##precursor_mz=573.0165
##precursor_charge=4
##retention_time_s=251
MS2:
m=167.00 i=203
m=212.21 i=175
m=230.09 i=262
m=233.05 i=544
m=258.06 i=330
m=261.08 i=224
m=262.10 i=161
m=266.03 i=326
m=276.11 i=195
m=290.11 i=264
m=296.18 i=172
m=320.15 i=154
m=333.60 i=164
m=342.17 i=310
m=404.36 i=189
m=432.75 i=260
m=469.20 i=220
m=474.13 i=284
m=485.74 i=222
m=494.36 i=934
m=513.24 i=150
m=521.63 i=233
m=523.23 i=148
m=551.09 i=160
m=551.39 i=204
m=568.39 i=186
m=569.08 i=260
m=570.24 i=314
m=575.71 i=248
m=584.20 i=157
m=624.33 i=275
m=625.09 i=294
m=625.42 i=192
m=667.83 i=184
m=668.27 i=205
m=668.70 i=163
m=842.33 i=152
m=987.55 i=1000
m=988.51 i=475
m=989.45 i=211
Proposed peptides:
#1 HKSESPC(cam)ESPYPNEKDKEK	0.99
Modifications: carbamidomethylation on C7
Chemical formula: C96H149N27O36S
Calculated monoisotopic mass: 2288.0379 Da
Intensity explained: 49%
Measured neutral mass: 2288.037 Da
Residues the ladder does not order: H1-K2, S3-S5, C7-E8, P12-D16, E18-K19
Identified fragments:
276.11,y2
404.36,y3
987.55,y8
494.36,y8^2
575.71,y9^2
624.33,y10^2
668.27,y11^2
266.03,b2
569.08,b5
333.60,b6^2
521.63,b9^2
570.24,b10^2
258.06,y2-H2O
551.09,b5-H2O
988.51,y8 13C

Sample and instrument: Species: Homo sapiens. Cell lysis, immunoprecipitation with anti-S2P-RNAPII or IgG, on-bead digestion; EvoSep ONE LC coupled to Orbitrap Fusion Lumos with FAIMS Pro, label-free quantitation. Recorded for this sample: strain: U2OS; material: cell lysate immunoprecipitate; treatment: neocarzinostatin; time: 2 h; antibody: control IgG; extract: immunoprecipitation, on-bead digestion. Enzyme used for proteolysis: trypsin. Fragmentation: HCD; instrument: Orbitrap Fusion Lumos. The fragment scans are low resolution (about ±0.5 m/z).